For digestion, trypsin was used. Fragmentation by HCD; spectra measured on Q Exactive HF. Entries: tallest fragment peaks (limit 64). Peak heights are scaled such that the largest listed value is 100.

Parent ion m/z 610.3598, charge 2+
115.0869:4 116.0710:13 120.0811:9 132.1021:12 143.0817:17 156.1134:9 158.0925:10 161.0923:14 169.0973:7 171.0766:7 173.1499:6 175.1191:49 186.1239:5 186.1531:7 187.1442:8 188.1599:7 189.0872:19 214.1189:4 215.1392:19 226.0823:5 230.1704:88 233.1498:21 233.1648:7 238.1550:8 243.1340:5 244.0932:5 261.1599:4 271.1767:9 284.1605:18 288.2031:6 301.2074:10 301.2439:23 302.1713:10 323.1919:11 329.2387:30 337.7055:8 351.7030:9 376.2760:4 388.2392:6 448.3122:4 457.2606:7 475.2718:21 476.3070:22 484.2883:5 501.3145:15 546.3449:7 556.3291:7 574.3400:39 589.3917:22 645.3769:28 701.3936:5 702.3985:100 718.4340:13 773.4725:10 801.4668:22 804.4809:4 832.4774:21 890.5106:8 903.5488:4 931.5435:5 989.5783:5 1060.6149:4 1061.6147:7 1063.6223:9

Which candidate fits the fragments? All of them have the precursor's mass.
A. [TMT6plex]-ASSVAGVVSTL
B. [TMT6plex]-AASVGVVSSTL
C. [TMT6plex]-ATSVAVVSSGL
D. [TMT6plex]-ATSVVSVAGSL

Answer: A

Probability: 99%
Matched peaks:
702.3985  b6
230.1704  tag ion
574.3400  b4
645.3769  b5
801.4668  b7
233.1498  y2
832.4774  y9
475.2718  b3
215.1392  y2-H2O
132.1021  y1
302.1713  y3-H2O
773.4725  a7
301.2074  b1
556.3291  b4-H2O
546.3449  a4
457.2606  b3-H2O
388.2392  b2